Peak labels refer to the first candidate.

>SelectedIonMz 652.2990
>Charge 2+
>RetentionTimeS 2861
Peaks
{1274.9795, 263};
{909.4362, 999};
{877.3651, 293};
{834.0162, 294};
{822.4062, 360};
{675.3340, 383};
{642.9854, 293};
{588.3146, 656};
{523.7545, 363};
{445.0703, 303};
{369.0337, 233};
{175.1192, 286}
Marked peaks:
y7 909.44
y5 675.33
y8²⁺ 523.75
y6 822.41
y1 175.12
First choice: EQHSFELEER (0.99)
PTMs: none
Elemental formula: C55H82N16O21
Error: -0.5 ppm
Bond coverage: 5 of 9
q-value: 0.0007
Protein's organism: Mus musculus
Neutral mass: 1302.583 Da
Residues the ladder does not order: E1-Q2, E6-E9

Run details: Material from Mus musculus was analysed. The proteins were cleaved with trypsin. Run on Orbitrap Exploris 480, fragmented with HCD.